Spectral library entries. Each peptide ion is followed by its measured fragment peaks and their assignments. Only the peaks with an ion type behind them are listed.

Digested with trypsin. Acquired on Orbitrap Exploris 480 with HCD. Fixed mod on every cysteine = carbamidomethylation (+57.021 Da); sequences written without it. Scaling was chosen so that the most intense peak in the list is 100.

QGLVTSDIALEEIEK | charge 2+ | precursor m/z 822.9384
129.103 16 y1-H2O+
147.113 20 y1+
158.092 14 a2+
186.087 35 b2+
258.145 12 y2-H2O+
271.177 18 a3+
281.163 14 b3-H2O+
282.145 19 b3-NH3+
299.171 100 b3+
482.260 12 b5-NH3+
518.281 20 y4+
647.328 15 y5+
760.412 18 y6+
813.928 34 precursor-H2O++
831.447 27 y7+
1059.549 13 y9+
1146.597 43 y10+
1247.643 75 y11+
1346.718 29 y12+
Confidence in the match: near certain

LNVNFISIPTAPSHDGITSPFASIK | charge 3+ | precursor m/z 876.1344
120.081 18 imm F
129.102 18 y1-H2O+
147.113 16 y1+
200.139 11 a2+
201.123 15 y4-NH3++
211.108 11 b2-NH3+
228.134 79 b2+
327.204 13 b3+
347.230 9 y3+
357.177 44 int(TAPS)
361.186 9 int(VNF)
375.203 14 int(NFI)
571.288 10 b5-NH3+
588.315 13 b5+
662.389 12 y6+
728.876 31 y14++
764.396 14 y15++
850.467 12 y8+
854.438 11 y17-H2O++
863.445 100 y17++
919.988 11 y18++
963.508 15 y19++
1020.047 14 y20++
1135.600 14 y11+
1456.743 40 y14+
1725.886 36 y17+
Confidence in the match: near certain

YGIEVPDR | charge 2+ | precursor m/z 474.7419
136.076 100 imm Y
143.118 6 int(GI-CO)
158.092 4 y1-NH3+
169.135 2 int(VP-CO)
171.114 3 int(GI)
175.119 37 y1+
193.097 11 a2+
197.130 3 int(VP)
215.139 5 int(IE-CO)
221.092 14 b2+
243.134 9 int(IE)
300.155 4 int(GIE)
334.180 2 b3+
370.171 10 y3-NH3+
387.198 23 y3+
486.267 25 y4+
597.301 6 y5-H2O+
615.309 35 y5+
728.391 11 y6+
785.415 34 y7+
Confidence in the match: near certain

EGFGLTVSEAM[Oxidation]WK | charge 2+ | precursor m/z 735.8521
120.081 100 imm F
129.102 23 y1-H2O+
130.086 11 y1-NH3+
147.113 28 y1+
159.092 32 imm W
169.061 10 b2-H2O+
187.071 22 b2+
262.118 8 int(GFG)
316.129 26 b3-H2O+
333.194 18 y2+
373.150 25 b4-H2O+
391.163 8 b4+
480.227 13 y3+
551.266 14 y4+
680.312 8 y5+
703.340 20 y6-CH4SO+
767.340 43 y6+
802.412 18 y7-CH4SO+
866.404 24 y7+
903.457 33 y8-CH4SO+
967.455 40 y8+
1016.539 11 y9-CH4SO+
1137.561 13 y10+
Confidence in the match: near certain